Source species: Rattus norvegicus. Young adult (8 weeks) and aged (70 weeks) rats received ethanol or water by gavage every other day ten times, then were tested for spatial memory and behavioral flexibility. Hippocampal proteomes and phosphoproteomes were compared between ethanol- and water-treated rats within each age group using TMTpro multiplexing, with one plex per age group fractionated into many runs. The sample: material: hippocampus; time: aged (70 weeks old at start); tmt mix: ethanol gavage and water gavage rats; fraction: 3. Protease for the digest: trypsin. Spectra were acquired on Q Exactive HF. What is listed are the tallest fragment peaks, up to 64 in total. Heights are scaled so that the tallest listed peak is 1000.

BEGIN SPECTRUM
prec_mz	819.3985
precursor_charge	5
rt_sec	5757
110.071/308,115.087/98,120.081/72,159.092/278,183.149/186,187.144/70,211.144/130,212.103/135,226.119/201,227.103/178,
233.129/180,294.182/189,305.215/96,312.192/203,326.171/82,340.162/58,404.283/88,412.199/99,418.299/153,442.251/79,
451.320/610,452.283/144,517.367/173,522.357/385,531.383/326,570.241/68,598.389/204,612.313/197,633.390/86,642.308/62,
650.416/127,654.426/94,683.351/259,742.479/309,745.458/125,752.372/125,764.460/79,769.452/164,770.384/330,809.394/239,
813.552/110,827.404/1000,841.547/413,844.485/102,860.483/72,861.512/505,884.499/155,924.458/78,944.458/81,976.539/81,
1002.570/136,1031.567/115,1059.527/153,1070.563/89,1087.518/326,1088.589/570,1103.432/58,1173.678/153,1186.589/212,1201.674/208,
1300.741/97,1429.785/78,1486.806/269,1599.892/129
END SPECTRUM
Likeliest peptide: [TMTpro]-FC[Carbamidomethyl]ASGPYVGEDC[Carbamidomethyl]PQWMVPITISTSEDPNQAK[TMTpro]
Certainty: 0.90
Other possibilities: n/a
PTMs: a TMTpro tag on the N-terminus, carbamidomethylation on C2, carbamidomethylation on C12 and a TMTpro tag on K31
Monoisotopic mass: 4091.9564 Da
Explained intensity: 55%
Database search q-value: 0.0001
Species: Rattus norvegicus
Neutral mass: 4091.956 Da
Residues whose order the peaks leave open: G9-E25
Peak identities: 827.404 b(5)+, 451.320 y(1)+, 861.512 y(5)+, 522.357 y(2)+, 770.384 b(4)+, 1087.518 b(7)+, 159.092 immonium W, 683.351 b(3)+, 809.394 b(5)-H2O+, 1186.589 b(8)+, 312.192 PIT internal, 226.119 PQ internal, 612.313 b(2)+, 294.182 PIT-H2O internal, 183.149 PI-CO internal, 1059.527 a(7)+, 452.283 b(1)+, 212.103 PN internal, 211.144 PI internal, 650.416 y(3)+, 752.372 b(4)-H2O+, 844.485 y(5)-NH3+, 412.199 PQW internal, 305.215 whole tag, 633.390 y(3)-NH3+, 976.539 y(6)+, 764.460 y(4)+, 924.458 b(6)+, 120.081 immonium F, 642.308 PQWMV internal, 340.162 PNQ internal